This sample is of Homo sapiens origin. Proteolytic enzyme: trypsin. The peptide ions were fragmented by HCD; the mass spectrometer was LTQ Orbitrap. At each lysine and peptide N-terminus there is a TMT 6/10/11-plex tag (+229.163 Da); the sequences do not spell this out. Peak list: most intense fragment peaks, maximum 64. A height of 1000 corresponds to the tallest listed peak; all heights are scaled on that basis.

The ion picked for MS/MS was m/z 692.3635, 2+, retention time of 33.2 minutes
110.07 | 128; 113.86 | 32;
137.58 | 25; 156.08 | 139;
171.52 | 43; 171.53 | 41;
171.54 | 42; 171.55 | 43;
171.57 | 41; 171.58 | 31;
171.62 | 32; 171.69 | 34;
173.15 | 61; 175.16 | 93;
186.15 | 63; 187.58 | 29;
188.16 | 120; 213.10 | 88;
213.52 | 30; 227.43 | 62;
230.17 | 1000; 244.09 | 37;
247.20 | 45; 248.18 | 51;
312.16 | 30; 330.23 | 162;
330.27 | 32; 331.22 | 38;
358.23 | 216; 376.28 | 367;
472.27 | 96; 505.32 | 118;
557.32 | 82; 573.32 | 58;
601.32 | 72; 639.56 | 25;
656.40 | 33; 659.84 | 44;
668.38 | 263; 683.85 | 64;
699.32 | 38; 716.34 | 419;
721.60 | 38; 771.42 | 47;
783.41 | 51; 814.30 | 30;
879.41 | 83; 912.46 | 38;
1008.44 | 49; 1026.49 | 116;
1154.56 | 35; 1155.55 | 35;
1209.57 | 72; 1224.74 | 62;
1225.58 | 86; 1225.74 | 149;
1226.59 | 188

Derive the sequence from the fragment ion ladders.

Precursor: m/z 692.3635; charge: 2+; neutral mass: 1382.712 Da.

y-ion ladder, read starting at the C-terminus, from H2O plus a proton (19.018):
y1 376.28: +357.26 = K(+229.16)
y2 505.32: +129.04 = E
y3 668.38: +163.06 = Y
y4 783.41: +115.03 = D
y5 912.46: +129.05 = E
y6 1026.49: +114.03 = N
Interval from the last y ion to the full peptide (MH+): 357.23 = Q with the terminal +229.16

Here is the b series, read from the N-terminus and starting from a proton (1.007):
b1 358.23: +357.22 = Q with the terminal +229.16
b2 472.27: +114.04 = N
b3 601.32: +129.05 = E
b4 716.34: +115.02 = D
b5 879.41: +163.07 = Y
b6 1008.44: +129.03 = E
Taking water and the last b ion from MH+ leaves 357.27 = K(+229.16)

The spectrum is assigned to QNEDYEK, calculated mass 1382.708 Da.

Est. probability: 0.99
Peak annotations: 230.17: tag ion, 330.23: a1, 358.23: b1, 376.28: y1, 472.27: b2, 505.32: y2, 573.32: a3, 601.32: b3, 668.38: y3, 683.85: p-NH3²⁺, 699.32: b4-NH3, 716.34: b4, 783.41: y4, 879.41: b5, 912.46: y5, 1008.44: b6, 1026.49: y6